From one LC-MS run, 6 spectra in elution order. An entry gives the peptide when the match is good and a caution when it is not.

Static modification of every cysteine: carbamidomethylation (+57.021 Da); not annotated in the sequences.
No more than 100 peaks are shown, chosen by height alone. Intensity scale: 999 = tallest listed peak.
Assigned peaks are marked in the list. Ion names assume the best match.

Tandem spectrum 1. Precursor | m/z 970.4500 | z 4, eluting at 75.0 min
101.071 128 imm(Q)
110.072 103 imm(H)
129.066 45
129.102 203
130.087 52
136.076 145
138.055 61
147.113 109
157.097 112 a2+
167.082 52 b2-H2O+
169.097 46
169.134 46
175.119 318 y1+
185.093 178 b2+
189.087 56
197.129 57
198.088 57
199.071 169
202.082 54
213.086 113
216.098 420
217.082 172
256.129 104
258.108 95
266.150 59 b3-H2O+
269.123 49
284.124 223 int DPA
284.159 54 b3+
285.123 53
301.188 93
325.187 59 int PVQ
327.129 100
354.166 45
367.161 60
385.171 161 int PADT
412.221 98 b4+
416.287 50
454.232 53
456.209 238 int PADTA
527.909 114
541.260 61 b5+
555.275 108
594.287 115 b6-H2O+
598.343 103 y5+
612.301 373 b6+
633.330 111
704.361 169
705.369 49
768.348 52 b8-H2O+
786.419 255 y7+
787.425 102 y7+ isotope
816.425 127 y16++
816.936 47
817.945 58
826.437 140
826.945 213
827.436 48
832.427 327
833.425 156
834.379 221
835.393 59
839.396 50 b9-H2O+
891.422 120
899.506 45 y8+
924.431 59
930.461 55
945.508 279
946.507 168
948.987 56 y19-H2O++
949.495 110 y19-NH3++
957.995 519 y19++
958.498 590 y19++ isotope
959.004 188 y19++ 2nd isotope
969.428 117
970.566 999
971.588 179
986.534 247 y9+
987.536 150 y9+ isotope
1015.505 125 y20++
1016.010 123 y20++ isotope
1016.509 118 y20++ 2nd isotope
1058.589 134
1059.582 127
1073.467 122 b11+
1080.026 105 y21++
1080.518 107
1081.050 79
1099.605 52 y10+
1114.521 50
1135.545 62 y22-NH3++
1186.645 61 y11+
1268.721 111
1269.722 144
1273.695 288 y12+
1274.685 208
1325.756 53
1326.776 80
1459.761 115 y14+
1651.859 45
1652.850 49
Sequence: SPVQEASSATDTDTNSQEDPADTASVSSLSLSTGHTKR isolated at M+1 (0.80); SPVQEASSATDTDTN[+0.9840]SQEDPADTASVSSLSLSTGHTKR (0.10)

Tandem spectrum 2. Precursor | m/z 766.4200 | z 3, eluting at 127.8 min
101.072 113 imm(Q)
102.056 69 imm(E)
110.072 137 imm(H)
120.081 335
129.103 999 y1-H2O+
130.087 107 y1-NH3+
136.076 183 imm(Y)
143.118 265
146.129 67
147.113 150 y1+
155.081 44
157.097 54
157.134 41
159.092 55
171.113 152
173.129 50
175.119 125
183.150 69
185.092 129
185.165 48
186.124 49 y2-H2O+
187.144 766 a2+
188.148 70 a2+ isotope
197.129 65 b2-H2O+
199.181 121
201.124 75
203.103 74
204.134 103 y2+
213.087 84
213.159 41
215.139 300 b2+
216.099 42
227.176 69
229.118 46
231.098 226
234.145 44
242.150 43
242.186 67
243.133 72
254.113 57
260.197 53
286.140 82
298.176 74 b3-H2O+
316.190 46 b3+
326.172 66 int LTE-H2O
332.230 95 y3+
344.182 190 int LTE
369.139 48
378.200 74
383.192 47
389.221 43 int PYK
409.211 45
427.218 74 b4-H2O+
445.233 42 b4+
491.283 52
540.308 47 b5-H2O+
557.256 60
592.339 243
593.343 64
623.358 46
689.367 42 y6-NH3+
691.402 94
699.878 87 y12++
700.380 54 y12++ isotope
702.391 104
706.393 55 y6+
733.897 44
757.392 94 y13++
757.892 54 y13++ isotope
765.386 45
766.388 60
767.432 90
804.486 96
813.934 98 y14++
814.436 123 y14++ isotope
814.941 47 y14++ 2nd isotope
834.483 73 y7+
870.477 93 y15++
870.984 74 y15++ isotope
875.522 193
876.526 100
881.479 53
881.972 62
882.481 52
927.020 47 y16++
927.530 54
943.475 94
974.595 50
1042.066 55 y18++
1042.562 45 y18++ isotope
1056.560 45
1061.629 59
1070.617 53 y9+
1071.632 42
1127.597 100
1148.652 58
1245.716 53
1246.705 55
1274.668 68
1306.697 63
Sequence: TLTELILDAQEHVKNPYKGK (0.99)

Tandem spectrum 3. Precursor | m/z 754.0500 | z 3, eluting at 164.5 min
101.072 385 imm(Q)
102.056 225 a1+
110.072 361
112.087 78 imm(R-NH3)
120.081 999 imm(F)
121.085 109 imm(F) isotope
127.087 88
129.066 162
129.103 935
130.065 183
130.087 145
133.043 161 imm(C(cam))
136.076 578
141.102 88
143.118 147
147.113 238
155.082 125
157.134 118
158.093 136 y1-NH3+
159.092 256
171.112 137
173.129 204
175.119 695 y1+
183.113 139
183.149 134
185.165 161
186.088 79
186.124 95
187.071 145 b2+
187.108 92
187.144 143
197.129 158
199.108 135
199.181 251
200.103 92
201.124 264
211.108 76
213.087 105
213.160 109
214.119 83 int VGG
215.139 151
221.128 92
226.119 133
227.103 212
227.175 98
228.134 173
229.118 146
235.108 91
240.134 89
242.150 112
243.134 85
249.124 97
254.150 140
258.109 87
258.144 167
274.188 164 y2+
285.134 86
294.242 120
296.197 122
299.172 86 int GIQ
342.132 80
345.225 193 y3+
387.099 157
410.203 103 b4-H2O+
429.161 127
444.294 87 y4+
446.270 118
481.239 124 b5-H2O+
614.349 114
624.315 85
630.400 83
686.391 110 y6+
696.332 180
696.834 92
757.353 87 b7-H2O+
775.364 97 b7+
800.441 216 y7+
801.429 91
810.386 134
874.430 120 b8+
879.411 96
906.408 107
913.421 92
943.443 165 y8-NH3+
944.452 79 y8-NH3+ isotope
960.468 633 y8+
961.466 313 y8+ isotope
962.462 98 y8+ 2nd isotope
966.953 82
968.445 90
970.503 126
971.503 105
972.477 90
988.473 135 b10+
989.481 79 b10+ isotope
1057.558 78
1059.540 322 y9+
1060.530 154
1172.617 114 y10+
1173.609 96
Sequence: EGIQAEFVGGVLVCNNQVAVR isolated at M+1 (0.90)

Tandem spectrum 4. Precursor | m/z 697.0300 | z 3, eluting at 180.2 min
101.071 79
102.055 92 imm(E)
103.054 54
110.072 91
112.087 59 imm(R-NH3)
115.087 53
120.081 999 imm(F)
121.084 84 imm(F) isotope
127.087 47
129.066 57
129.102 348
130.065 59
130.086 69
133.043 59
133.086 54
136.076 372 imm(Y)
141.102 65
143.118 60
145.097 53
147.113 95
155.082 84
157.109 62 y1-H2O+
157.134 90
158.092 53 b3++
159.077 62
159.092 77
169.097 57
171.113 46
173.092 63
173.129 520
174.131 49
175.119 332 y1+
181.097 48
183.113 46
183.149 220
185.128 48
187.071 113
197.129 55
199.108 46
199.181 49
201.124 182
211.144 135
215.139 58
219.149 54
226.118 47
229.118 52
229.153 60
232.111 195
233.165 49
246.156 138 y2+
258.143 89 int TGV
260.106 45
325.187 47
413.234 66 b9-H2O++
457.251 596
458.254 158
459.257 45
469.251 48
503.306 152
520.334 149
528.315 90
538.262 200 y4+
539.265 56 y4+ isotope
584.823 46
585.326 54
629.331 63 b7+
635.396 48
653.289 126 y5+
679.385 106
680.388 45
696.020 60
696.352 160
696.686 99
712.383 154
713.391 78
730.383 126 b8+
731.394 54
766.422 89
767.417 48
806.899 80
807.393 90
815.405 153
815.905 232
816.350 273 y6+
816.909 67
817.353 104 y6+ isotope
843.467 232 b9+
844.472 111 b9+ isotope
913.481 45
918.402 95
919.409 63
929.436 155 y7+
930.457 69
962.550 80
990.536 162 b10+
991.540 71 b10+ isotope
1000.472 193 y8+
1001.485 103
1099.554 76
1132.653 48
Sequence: TRGGTGVTLFVALYDYEAR (0.99)

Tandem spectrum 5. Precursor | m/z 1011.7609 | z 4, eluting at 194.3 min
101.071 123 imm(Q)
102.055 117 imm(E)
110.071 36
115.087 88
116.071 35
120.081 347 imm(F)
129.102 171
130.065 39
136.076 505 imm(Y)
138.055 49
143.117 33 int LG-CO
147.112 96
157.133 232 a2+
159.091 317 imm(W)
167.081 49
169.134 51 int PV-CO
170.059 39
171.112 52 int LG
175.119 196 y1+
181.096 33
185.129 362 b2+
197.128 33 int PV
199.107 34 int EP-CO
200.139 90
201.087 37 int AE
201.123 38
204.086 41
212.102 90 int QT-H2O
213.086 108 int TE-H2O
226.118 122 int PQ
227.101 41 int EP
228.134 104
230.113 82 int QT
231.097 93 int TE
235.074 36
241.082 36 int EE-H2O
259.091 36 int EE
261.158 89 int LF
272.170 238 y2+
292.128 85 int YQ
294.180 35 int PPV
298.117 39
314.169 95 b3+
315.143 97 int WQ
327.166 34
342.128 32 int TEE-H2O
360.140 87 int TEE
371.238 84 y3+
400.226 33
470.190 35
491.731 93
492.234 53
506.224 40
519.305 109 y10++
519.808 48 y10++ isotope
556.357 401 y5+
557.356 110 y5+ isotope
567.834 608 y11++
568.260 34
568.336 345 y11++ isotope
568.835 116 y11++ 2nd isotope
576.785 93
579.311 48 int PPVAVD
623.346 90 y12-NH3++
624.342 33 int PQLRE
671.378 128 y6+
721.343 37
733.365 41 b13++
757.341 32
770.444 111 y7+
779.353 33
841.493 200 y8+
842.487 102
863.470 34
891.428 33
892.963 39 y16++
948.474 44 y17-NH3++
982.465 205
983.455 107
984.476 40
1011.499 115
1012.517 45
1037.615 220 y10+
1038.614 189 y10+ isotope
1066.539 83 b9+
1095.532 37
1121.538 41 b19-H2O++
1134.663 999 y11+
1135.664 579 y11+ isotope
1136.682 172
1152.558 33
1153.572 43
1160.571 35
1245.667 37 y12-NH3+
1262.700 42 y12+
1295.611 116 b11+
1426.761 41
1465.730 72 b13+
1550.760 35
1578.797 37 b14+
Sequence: LAEPQLREENDLGLFGYWQTEEYQPPVAVDGKVPR (0.99)

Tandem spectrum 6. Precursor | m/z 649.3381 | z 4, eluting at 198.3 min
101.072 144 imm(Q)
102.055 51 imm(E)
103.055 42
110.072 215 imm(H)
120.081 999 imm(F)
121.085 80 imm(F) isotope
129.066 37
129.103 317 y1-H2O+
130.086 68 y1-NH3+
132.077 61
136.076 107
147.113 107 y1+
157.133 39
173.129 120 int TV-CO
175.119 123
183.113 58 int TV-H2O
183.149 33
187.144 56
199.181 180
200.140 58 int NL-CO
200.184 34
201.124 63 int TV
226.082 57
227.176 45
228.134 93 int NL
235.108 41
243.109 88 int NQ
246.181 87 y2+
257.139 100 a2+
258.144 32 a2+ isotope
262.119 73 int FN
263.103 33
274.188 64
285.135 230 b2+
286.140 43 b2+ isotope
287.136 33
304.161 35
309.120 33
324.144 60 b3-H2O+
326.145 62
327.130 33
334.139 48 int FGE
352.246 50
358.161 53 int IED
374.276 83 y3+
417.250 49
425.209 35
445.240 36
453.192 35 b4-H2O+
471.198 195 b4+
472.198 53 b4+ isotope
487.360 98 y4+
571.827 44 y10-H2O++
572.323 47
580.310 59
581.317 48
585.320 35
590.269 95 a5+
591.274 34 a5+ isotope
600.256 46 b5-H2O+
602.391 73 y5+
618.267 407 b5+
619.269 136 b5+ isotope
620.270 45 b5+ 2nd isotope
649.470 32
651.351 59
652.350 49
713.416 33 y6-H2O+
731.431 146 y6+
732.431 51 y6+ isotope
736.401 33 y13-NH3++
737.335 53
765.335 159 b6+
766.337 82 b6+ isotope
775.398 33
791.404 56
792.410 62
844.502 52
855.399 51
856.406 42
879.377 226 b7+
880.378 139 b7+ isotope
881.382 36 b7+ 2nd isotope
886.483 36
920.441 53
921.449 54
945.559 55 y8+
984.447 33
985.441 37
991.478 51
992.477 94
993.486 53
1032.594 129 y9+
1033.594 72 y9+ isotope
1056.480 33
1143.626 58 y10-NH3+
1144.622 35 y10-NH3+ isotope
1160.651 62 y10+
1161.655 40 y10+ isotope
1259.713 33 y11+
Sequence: HFGEFFNLNQTVQSTIEDIKVK (0.99)

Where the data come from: Source organism: Homo sapiens. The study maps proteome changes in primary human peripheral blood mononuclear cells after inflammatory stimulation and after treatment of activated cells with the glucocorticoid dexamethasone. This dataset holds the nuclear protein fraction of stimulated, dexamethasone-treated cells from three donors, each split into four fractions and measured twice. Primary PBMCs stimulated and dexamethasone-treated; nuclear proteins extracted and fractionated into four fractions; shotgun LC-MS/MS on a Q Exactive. Sample conditions: material: peripheral blood mononuclear cells; treatment: inflammatory stimulation plus dexamethasone; extract: nuclear proteins; method: Q Exactive LC-MS/MS. Protease: trypsin. Ions fragmented via HCD.